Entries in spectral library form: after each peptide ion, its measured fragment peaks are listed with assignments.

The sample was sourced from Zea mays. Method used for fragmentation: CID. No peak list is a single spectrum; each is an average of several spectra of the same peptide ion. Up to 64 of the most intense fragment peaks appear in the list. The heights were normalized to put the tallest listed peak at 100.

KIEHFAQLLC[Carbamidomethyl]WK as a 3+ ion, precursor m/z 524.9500
363.695 : 21.1 (b6++)
419.212 : 26.1 (b7-NH3++)
427.722 : 17.0 (b7++)
484.266 : 22.5 (b8++)
491.257 : 36.5 (b4-NH3+)
493.215 : 62.5 (y3+)
508.279 : 94.5 (b4+)
519.269 : 42.4 (p-NH3+++)
601.803 : 25.3 (y9++)
606.298 : 100.0 (y4+)
607.315 : 30.3
666.824 : 19.3
709.344 : 18.5
719.380 : 69.6 (y5+)
722.862 : 49.2 (y11++)
727.382 : 18.7
830.415 : 39.7 (y6-NH3+)
837.416 : 20.1 (b7-NH3+)
847.439 : 73.4 (y6+)
854.443 : 24.4 (b7+)
901.439 : 13.4 (y7-NH3+)
918.476 : 36.7 (y7+)
967.522 : 11.5 (b8+)
1066.546 : 12.3
Estimated confidence: confident

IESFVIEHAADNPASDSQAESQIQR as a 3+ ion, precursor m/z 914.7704
303.171 : 22.8 (y2+)
416.254 : 24.3 (y3+)
544.310 : 21.2 (y4+)
631.341 : 65.1 (y5+)
663.806 : 31.2 (b12++)
700.319 : 14.6 (y13-NH3++)
708.830 : 38.0 (y13++)
709.331 : 39.4 (y13++ 13C)
747.853 : 26.1 (b14++)
748.353 : 27.2 (b14++ 13C)
760.383 : 73.4 (y6+)
791.368 : 17.1 (b15++)
831.420 : 100.0 (y7+)
848.880 : 22.0 (b16++)
892.396 : 21.1 (b17++)
908.758 : 25.0 (p-H2O+++)
909.085 : 52.8 (p-NH3+++)
947.916 : 14.6 (b18-NH3++)
956.428 : 30.1 (b18++)
959.480 : 33.3 (y8+)
991.946 : 36.1 (b19++)
1046.511 : 19.2 (y9+)
1056.968 : 20.1
1161.534 : 14.7 (y10+)
1212.579 : 10.6 (b11+)
1221.058 : 14.0
1248.569 : 28.2 (y11+)
1250.576 : 21.7 (y23++)
1326.624 : 18.0 (b12+)
Estimated confidence: confident

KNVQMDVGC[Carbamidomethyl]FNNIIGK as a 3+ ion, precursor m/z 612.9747
311.163 : 9.7
317.211 : 14.4 (y3+)
394.206 : 16.9
471.269 : 20.4
505.593 : 24.4
505.928 : 56.3
544.345 : 18.9 (y5+)
601.305 : 23.6 (b5+)
602.808 : 61.8
624.770 : 21.2
646.339 : 20.3
649.269 : 8.1
658.380 : 47.4 (y6+)
709.359 : 21.7
716.331 : 81.9 (b6+)
757.887 : 100.0
760.844 : 24.0 (b13++)
786.351 : 15.5
805.448 : 42.4 (y7+)
814.935 : 12.6
815.388 : 62.9 (b7+)
965.481 : 20.2 (y8+)
1005.481 : 14.2 (y9-NH3+)
1007.474 : 13.7
1022.488 : 43.2 (y9+)
1180.507 : 6.6
Estimated confidence: confident